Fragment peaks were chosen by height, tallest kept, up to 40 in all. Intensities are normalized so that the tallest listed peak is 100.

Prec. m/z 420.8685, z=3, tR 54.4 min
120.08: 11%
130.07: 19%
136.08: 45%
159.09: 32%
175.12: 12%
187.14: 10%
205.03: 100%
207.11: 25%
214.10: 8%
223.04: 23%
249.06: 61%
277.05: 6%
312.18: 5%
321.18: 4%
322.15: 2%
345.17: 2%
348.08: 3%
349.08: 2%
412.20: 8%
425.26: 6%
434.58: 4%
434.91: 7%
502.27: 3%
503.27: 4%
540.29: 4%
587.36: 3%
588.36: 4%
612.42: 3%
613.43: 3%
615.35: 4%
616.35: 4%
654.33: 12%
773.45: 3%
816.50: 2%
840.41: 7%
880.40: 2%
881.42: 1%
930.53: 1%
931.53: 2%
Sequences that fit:
- AYWWNDLHR | very high
Elemental formula: C60H77N17O14
Mass error: +0.1 ppm
Share of listed intensity explained: 34%
Bond coverage: 6 of 8
From protein: Calcium-binding and coiled-coil domain-containing protein 2 (Calcoco2, A2A6M5)
Organism: Mus musculus
Order not fixed by the main ion series: A1-W3
What each peak is: 136.08 imm Y, 159.09 imm W, 207.11 a2, 175.12 y1, 654.33 y5, 412.20 y6-NH3(2+), 840.41 y6, 425.26 y3, 312.18 y2, 540.29 y4

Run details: The sample derives from Mus musculus. Sample details: material: nuclear extract; extract: GFP-trap immunoprecipitate. Enzyme used for proteolysis: trypsin. Mass spectrometer: Q Exactive HF-X. Fragmentation method: HCD.